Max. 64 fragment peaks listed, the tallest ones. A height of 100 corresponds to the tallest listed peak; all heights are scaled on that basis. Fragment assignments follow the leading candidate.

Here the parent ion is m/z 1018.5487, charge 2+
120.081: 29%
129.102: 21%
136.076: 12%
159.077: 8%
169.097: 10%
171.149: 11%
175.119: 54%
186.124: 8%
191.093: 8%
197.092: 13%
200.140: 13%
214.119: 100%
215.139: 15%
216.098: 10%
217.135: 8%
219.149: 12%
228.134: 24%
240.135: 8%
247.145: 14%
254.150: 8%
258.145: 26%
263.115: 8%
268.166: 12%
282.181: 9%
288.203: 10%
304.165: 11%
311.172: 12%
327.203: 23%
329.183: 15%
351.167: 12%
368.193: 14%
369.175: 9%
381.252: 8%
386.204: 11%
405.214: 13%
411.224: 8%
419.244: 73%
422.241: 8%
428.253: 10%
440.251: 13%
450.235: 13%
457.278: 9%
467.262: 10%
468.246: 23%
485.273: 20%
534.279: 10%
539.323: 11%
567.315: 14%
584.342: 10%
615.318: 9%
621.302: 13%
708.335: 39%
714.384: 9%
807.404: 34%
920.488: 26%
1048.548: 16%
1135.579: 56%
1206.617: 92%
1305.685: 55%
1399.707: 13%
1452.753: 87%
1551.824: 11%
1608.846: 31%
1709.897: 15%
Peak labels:
  175.119 y1 +R
  288.203 y2 +I
  419.244 y3 +M
  621.302 y5 +SD
  708.335 y6 +S
  807.404 y7 +V
  920.488 y8 +I
  1048.548 y9 +Q
  1135.579 y10 +S
  1206.617 y11 +A
  1305.685 y12 +V
  1452.753 y13 +F
  1551.824 y14 +V
  1608.846 y15 +G
  1709.897 y16 +T
  214.119 b2 +VN
  327.203 b3 +L
  428.253 b4 +T
  485.273 b5 +G
  584.342 b6 +V
  197.092 b2-NH3
  411.224 b4-NH3
  467.262 b5-H2O
  468.246 b5-NH3
  567.315 b6-NH3
  714.384 b7-NH3
  186.124 a2
  457.278 a5
  159.077 int. TG
  200.140 int. NL-CO
  215.139 int. LT
  216.098 int. SQ
  219.149 int. VF-CO
  228.134 int. NL
  240.135 int. TGV-H2O
  247.145 int. VF
  258.145 int. TGV
  304.165 int. GVF
  311.172 int. NLT-H2O
  329.183 int. NLT
  386.204 int. NLTG
  405.214 int. TGVF
  120.081 imm(F)
Proposed peptide: VNLTGVFVASQIVSSDMIR - 0.98
PTMs: none
Matched intensity: 83%
Backbone bonds with an ion: 16 of 18
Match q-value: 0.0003
Protein match: 3-oxoacyl-[acyl-carrier-protein] reductase (fabG, Q73Q46)
Position in protein: 113-131
Precursor neutral mass: 2035.083 Da

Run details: The sample comes from Treponema denticola ATCC 35405. Sample details: strain: ATCC 35405. Digested with trypsin. MS/MS on Q Exactive, fragmentation by HCD.